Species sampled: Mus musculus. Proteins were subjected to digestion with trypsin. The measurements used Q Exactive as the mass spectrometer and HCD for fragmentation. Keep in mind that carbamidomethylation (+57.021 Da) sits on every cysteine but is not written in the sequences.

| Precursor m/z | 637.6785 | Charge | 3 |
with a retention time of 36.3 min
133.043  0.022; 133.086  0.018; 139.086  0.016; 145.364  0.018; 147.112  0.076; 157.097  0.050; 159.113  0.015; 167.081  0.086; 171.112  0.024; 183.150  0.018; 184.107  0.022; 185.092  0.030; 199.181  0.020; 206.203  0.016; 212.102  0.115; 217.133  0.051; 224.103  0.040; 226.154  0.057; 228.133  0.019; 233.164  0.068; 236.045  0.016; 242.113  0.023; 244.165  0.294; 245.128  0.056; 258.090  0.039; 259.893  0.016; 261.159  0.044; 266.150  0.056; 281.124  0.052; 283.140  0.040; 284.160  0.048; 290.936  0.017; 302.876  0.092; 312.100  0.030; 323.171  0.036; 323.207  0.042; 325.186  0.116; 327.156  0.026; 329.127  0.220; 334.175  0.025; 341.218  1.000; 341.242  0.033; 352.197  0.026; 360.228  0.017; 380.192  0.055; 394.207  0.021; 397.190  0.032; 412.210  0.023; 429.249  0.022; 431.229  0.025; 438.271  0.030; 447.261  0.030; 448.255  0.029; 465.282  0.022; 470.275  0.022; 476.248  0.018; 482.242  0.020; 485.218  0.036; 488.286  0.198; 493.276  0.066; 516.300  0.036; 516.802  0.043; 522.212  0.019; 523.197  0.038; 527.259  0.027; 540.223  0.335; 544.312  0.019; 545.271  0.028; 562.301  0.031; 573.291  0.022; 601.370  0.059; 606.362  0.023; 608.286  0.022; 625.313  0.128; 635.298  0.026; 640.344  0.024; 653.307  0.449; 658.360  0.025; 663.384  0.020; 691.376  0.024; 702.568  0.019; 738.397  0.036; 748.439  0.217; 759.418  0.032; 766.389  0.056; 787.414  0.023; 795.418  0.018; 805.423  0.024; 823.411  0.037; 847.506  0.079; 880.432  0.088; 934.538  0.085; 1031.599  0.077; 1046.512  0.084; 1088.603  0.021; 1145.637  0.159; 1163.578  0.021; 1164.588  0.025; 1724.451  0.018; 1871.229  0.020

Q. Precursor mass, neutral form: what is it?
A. In daltons, 1910.014, from (m/z − 1.00728) × 3.

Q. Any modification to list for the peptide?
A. No.

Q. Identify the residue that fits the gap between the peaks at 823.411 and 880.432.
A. It works out to 57.021, which fits glycine (G) (residue mass 57.021).

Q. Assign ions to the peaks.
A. 147.112 = y1 +K | 244.165 = y2 +P | 341.218 = y3 +P | 171.112 = y3²⁺ | 488.286 = y4 +F | 601.370 = y5 +I | 748.439 = y6 +F | 847.506 = y7 +V | 934.538 = y8 +S | 1031.599 = y9 +P | 516.300 = y9²⁺ | 1088.603 = y10 +G | 1145.637 = y11 +G | 258.090 = b2 +CP | 329.127 = b3 +A | 540.223 = b5 +PN | 653.307 = b6 +L | 766.389 = b7 +L | 823.411 = b8 +G | 880.432 = b9 +G | 1163.578 = b12 +PSV | 226.154 = y2-H2O | 323.207 = y3-H2O | 470.275 = y4-H2O | 522.212 = b5-H2O | 523.197 = b5-NH3 | 635.298 = b6-H2O | 1046.512 = b11-H2O | 133.043 = a1 | 625.313 = a6 | 738.397 = a7 | 795.418 = a8 | 157.097 = PS-CO internal | 167.081 = PS-H2O internal | 184.107 = PN-CO internal | 185.092 = PS internal | 212.102 = PN internal | 217.133 = FP-CO internal | 224.103 = GPS-H2O internal | 228.133 = NL internal | 233.164 = FI-CO internal | 242.113 = GPS internal | 245.128 = FP internal | 261.159 = FI internal | 266.150 = PAP internal | 283.140 = APN internal | 284.160 = PSV internal | 325.186 = PNL internal | 334.175 = SVF internal | 360.228 = VFI internal | 380.192 = PAPN internal | 431.229 = PSVF internal | 438.271 = PNLL internal | 447.261 = SVFI internal | 493.276 = PAPNL internal | 544.312 = PSVFI internal | 606.362 = PAPNLL internal | 691.376 = PSVFIF internal | 516.802 = y9²⁺ iso1 | 1164.588 = b12 iso1

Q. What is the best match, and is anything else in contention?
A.
  CPAPNLLGGPSVFIFPPK (0.99)

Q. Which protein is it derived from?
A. Immunoglobulin heavy constant gamma 2A (Ighg2a, P01865), residues 111 to 128 (not unique: other genes encoding it, 2).